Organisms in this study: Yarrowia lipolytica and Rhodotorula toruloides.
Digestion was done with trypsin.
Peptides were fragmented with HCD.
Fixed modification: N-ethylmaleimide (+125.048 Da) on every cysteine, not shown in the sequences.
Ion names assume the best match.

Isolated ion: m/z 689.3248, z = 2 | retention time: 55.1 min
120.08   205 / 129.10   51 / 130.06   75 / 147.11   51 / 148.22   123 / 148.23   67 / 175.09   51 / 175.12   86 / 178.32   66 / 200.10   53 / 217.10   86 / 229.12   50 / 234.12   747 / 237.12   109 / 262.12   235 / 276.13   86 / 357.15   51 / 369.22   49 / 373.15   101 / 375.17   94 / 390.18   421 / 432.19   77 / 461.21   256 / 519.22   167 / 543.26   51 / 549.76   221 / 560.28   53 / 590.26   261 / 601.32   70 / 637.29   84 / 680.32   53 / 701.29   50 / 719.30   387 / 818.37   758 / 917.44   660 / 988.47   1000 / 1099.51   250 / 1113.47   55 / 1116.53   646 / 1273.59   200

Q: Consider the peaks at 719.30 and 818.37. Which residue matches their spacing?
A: Observed 99.07, residue mass 99.07, matched to valine (V).

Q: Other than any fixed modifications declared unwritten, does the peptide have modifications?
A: Negative.

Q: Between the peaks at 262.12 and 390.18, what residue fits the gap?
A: That is a gap of 128.06, so it matches glutamine (Q) (residue mass 128.06).

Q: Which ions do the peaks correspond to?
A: 120.08 F immonium; 129.10 y1-H2O; 147.11 y1; 200.10 int(QA); 229.12 int(VE); 234.12 a2; 262.12 b2; 276.13 int(FQ); 373.15 b3-NH3; 375.17 y2; 390.18 b3; 432.19 y3; 461.21 b4; 519.22 y4; 543.26 b5-NH3; 549.76 y10-H2O^2; 560.28 b5; 590.26 y5; 680.32 prec-H2O^2; 701.29 y6-H2O; 719.30 y6; 818.37 y7; 917.44 y8; 988.47 y9; 1099.51 y10-NH3; 1116.53 y10

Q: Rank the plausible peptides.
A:
- NFQAVVEASGCK (prob. 0.99)

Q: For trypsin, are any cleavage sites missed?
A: Missed cleavages: none.

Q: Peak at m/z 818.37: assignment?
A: m/z 818.37 is assigned as y7, that is, the last 7 residues (VEASGCK), charge 1+.

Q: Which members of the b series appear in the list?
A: b2, b3, b4 and b5.